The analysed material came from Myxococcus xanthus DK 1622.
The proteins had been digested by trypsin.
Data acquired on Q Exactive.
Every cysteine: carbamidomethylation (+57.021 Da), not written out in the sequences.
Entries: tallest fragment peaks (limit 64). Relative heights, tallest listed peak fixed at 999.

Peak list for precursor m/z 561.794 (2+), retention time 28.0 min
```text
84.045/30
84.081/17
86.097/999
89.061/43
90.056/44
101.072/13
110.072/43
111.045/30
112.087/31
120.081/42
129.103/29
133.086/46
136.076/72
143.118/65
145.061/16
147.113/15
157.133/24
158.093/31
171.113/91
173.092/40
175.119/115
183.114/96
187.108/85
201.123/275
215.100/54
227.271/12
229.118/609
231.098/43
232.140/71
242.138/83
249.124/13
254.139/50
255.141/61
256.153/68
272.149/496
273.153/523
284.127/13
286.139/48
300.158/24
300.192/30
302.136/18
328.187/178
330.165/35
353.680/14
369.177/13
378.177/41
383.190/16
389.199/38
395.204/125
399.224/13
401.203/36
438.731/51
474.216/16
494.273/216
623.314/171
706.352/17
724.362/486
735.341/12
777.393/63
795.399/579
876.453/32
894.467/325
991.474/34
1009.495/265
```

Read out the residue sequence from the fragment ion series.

Precursor (2+) at m/z 561.794: neutral mass 1121.573 Da.

Here is the y series, read from the C-terminus and starting from water plus a proton (19.018):
y1 175.119: +156.101 = R
y2 232.140: +57.021 = G
y3 395.204: +163.064 = Y
y4 494.273: +99.069 = V
y5 623.314: +129.041 = E
y6 724.362: +101.048 = T
y7 795.399: +71.037 = A
y8 894.467: +99.068 = V
y9 1009.495: +115.028 = D
Between the last y ion and the whole peptide (MH+): 113.09 = L/I

b series, read from the N-terminus, starting from a proton (1.007):
b2 229.118: +228.111 = possibly D + L/I, or E + V, or M + P
b3 328.187: +99.069 = V
b4 399.224: +71.037 = A

The spectrum matches IDVATEVYGR, whose calculated mass is 1121.572 Da. Note that the steps do not separate L from I.

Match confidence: very strong
Assignments: 84.045 (E-H2O immonium), 86.097 (L/I immonium), 112.087 (R-NH3 immonium), 136.076 (Y immonium), 143.118 (int. VA-CO), 158.093 (y1-NH3), 171.113 (int. VA), 173.092 (int. AT), 175.119 (y1), 201.123 (a2), 229.118 (b2), 231.098 (int. TE), 232.140 (y2), 286.139 (int. DVA), 300.192 (a3), 302.136 (int. ATE), 328.187 (b3), 330.165 (int. TEV), 353.680 (y6-H2O++), 378.177 (y3-NH3), 389.199 (y7-H2O++), 395.204 (y3), 399.224 (b4), 401.203 (int. VATE), 438.731 (y8-H2O++), 494.273 (y4), 623.314 (y5), 706.352 (y6-H2O), 724.362 (y6), 777.393 (y7-H2O), 795.399 (y7), 876.453 (y8-H2O), 894.467 (y8), 1009.495 (y9)